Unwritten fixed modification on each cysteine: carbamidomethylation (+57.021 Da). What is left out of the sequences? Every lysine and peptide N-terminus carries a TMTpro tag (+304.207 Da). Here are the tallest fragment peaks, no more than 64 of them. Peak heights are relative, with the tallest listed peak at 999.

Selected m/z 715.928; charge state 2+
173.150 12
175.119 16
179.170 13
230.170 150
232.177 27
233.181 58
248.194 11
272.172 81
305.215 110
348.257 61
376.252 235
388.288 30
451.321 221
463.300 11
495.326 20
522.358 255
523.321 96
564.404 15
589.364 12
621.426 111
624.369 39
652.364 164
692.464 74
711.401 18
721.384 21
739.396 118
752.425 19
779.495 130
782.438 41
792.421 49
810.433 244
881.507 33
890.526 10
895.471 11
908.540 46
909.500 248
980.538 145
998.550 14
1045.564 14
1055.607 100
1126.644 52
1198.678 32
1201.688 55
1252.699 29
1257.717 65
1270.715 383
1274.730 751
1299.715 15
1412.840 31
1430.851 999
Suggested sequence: AFESAVAK (confidence 0.99)
Modifications: only the fixed ones; Chemical formula: C53[13C]14H109N11[15N]4O18; From protein: MICOS complex subunit MIC60 (IMMT, A0A9F2RAL8); Protein positions: 448-455; Organism: Python bivittatus; Precursor neutral mass: 1429.841 Da
Fragment matches: 1430.851 parent, 522.358 y2, 909.500 b6, 810.433 b5, 376.252 b1, 451.321 y1, 652.364 b3, 980.538 b7, 779.495 y5, 739.396 b4, 621.426 y3, 305.215 cleaved tag, 1055.607 y7, 523.321 b2, 692.464 y4, 348.257 a1, 792.421 b5-18, 908.540 y6, 782.438 a5, 624.369 a3, 881.507 a6, 721.384 b4-18, 495.326 a2, 711.401 a4, 890.526 y6-18

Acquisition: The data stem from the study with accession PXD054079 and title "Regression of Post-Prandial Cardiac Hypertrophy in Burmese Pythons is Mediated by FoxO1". This sample is of Python bivittatus origin. Conditions of this sample: material: heart ventricle tissue; mixed: pooled feeding timepoints (TMT multiplex). Digestion of the proteins employed trypsin. Measured on Q Exactive HF-X. Multiply charged fragments may be listed at their singly charged m/z, since the data were charge-deconvoluted.